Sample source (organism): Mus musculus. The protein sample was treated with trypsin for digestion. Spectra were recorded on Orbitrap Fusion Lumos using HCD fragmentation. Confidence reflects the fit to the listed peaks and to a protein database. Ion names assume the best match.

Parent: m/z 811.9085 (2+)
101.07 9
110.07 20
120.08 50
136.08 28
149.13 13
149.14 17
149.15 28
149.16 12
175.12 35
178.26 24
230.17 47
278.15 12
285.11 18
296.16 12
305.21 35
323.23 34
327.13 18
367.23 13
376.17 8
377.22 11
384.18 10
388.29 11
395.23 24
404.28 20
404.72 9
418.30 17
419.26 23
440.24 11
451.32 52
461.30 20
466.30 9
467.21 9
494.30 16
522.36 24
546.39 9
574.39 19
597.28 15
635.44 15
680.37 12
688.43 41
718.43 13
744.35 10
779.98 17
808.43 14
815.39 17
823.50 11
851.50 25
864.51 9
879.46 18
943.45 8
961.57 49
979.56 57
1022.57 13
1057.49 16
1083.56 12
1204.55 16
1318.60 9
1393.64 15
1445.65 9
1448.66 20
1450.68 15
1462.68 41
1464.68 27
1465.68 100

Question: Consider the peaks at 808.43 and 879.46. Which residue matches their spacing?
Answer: Spacing 71.03 -> alanine (A), residue mass 71.04.

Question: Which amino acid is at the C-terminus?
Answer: R = arginine.

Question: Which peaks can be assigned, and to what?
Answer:
m/z 175.12: y1
m/z 597.28: y5
m/z 744.35: y6
m/z 815.39: y7
m/z 943.45: y8
m/z 1057.49: y9
m/z 1204.55: y10
m/z 419.26: b1
m/z 680.37: b3
m/z 808.43: b4
m/z 879.46: b5
m/z 1083.56: b7
m/z 376.17: y3-NH3
m/z 101.07: Imm-Q
m/z 120.08: Imm-F
m/z 305.21: intact tag

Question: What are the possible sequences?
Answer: [TMTpro]-NFNQAFGFMSR
Match confidence: 0.99
Close rivals: nothing close

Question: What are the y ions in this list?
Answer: y1, y5, y6, y7, y8, y9 and y10.

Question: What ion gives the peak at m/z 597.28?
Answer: The peak at m/z 597.28 belongs to y5, i.e. the last 5 residues (GFMSR), charge 1+.

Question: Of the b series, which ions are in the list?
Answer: b1, b3, b4, b5 and b7.

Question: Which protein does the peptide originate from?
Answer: Pterin-4-alpha-carbinolamine dehydratase 2 (Pcbd2, Q9CZL5), residues 75 to 85.